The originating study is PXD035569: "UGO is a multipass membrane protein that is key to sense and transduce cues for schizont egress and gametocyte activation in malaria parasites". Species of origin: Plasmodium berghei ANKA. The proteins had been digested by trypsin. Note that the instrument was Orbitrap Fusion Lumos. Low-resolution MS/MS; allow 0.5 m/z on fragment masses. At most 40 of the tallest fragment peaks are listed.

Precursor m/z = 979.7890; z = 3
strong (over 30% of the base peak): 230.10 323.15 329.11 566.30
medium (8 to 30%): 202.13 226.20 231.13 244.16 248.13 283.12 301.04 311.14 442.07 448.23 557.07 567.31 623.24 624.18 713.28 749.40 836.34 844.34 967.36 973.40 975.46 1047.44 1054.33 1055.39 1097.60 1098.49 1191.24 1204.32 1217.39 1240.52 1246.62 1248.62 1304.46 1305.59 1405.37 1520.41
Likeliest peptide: [Carbamidomethyl]-DGVLDSVTDQDSKDSTYSMSSTLSLTK
Assignment confidence: tentative
Other candidates: D[Carbamidomethyl]GVLDSVTDQDSKDSTYSMSSTLSLTK (doubtful)
The site of the modification is ambiguous.
Precursor neutral mass: 2936.345 Da
Peak identities (best match):
ion	m/z
b2	230.10
b3	329.11
y10	1054.33
y24(2+)	1305.59
y23(2+)	1248.62
a2	202.13
y2	248.13
y20(2+)	1098.49
y8	836.34
y22(2+)	1191.24
y9	967.36
y10 isotope	1055.39
y4	448.23
y11	1217.39
a3	301.04
y7	749.40
b5	557.07
b8	844.34
b4	442.07
y19(2+)	1047.44
b3-H2O	311.14